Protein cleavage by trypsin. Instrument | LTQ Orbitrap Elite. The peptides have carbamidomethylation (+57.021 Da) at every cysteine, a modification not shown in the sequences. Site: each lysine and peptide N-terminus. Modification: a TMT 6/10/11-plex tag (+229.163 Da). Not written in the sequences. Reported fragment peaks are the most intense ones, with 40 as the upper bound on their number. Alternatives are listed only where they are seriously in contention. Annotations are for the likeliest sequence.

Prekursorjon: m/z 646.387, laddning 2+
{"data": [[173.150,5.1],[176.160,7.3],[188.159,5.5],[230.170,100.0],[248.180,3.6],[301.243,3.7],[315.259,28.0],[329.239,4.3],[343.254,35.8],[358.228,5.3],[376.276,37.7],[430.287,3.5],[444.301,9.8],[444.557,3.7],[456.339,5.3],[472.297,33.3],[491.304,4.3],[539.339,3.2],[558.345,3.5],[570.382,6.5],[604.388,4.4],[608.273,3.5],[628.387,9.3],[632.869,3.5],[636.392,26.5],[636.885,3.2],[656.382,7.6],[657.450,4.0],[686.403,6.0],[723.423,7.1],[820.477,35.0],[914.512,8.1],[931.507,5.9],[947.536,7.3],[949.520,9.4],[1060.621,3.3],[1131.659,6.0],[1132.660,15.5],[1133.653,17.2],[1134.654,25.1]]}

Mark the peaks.
376.276 = y1; 539.339 = y2; 636.392 = y3; 723.423 = y4; 820.477 = y5; 949.520 = y6; 343.254 = b1; 472.297 = b2; 656.382 = b4; 931.507 = y6-H2O; 315.259 = a1; 444.301 = a2; 628.387 = a4; 230.170 = whole tag

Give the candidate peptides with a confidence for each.
IEPSPYK
Probability correct: 0.99
Lower-ranked matches: none